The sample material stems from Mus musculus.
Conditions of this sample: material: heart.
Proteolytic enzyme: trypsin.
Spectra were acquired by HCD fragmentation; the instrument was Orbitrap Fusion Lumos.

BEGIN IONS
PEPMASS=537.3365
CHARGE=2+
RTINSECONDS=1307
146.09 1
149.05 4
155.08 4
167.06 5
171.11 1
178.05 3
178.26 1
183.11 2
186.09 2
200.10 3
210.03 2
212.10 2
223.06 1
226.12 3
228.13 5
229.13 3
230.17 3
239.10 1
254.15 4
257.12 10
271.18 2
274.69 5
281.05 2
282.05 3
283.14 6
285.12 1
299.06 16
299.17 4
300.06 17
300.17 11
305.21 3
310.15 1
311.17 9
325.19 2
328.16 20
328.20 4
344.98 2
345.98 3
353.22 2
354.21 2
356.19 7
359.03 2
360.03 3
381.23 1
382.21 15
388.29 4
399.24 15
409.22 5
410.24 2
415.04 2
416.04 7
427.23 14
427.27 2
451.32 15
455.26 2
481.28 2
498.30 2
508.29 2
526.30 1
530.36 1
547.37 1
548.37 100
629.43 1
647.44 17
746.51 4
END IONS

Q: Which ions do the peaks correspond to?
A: 451.32 [y1 +K[TMTpro]], 548.37 [y2 +P], 647.44 [y3 +V], 746.51 [y4 +V], 200.10 [b3 +AGA], 257.12 [b4 +G], 328.16 [b5 +A], 427.23 [b6 +V], 526.30 [b7 +V], 530.36 [y2-H2O], 629.43 [y3-H2O], 310.15 [b5-H2O], 409.22 [b6-H2O], 508.29 [b7-H2O], 229.13 [a4], 300.17 [a5], 399.24 [a6], 498.30 [a7], 171.11 [int. AV], 186.09 [int. GAG], 228.13 [int. GAV], 299.17 [int. AGAV], 305.21 [cleaved tag]

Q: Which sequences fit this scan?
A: AGAGAVVPK[TMTpro] (very strong)

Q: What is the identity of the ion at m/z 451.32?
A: m/z 451.32, ion y1, the last residue (K), charge 1+.

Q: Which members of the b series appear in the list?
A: b3, b4, b5, b6 and b7.

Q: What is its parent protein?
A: NADH dehydrogenase [ubiquinone] iron-sulfur protein 7, mitochondrial (Ndufs7, Q9DC70), residues 54 to 62.